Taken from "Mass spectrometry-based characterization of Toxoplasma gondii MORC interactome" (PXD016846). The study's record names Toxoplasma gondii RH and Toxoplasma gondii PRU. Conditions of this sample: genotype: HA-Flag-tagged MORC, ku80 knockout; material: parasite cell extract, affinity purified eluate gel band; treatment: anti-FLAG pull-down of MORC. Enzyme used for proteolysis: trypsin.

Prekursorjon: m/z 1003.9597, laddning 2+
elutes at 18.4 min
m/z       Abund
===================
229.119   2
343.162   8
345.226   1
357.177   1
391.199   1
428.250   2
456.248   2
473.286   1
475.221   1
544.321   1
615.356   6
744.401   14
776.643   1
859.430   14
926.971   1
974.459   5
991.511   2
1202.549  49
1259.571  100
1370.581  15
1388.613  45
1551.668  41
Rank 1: VENLYEGPMDDEAAQGIR (99%)
Modified residues: none; Calculated monoisotopic mass: 2005.9051 Da; Matched intensity: 94%; Species: Toxoplasma gondii
Peaks accounted for:
345.226	y3
473.286	y4
544.321	y5
615.356	y6
744.401	y7
859.430	y8
974.459	y9
1202.549	y11
1259.571	y12
1388.613	y13
1551.668	y14
229.119	b2
343.162	b3
456.248	b4
428.250	a4
357.177	int. ENL
391.199	int. NLY